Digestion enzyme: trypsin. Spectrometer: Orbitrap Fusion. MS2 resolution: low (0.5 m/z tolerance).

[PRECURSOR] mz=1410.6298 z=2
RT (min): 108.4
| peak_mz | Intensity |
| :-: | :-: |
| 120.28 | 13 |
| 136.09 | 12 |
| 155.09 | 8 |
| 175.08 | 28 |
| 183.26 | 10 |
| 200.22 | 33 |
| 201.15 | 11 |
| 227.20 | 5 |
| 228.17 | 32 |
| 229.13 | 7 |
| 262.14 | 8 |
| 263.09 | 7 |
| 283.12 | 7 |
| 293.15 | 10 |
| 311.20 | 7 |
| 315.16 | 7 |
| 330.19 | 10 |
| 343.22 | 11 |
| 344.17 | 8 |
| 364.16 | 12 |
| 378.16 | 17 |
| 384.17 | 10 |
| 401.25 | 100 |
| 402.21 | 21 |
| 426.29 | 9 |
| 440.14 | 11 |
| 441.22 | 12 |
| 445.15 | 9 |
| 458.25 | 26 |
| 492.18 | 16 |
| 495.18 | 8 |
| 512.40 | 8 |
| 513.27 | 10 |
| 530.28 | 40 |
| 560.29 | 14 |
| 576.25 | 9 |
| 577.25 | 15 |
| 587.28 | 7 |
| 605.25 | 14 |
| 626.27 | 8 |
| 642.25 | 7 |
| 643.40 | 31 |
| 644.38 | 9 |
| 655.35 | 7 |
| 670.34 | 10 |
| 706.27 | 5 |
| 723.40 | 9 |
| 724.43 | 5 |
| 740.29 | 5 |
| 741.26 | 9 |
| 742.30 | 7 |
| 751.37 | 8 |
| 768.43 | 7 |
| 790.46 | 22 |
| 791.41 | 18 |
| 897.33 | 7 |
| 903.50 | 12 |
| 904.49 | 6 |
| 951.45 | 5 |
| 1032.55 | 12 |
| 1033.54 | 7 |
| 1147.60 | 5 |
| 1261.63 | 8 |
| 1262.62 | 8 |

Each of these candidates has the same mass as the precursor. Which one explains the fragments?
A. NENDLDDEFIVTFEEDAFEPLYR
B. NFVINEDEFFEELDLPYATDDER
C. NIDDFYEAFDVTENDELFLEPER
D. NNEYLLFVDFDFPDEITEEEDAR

C fits best. Matched b and y ions: 1 for A, 3 for B, 15 for C and 2 for D.

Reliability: 99%
Assignments: 120.28 [Imm-F] | 136.09 [Imm-Y] | 175.08 [y1] | 200.22 [a2] | 228.17 [b2] | 315.16 [a3] | 343.22 [b3] | 384.17 [y3-NH3] | 401.25 [y3] | 402.21 [y3 13C] | 440.14 [b4-H2O] | 441.22 [b4-NH3] | 458.25 [b4] | 512.40 [y4-H2O] | 513.27 [y4-NH3] | 530.28 [y4] | 577.25 [a5] | 587.28 [b5-H2O] | 605.25 [b5] | 626.27 [y5-NH3] | 643.40 [y5] | 644.38 [y5 13C] | 740.29 [a6] | 751.37 [b6-NH3] | 768.43 [b6] | 790.46 [y6] | 897.33 [b7] | 903.50 [y7] | 904.49 [y7 13C] | 951.45 [b8-NH3] | 1032.55 [y8] | 1033.54 [y8 13C] | 1147.60 [y9] | 1261.63 [y10] | 1262.62 [y10 13C]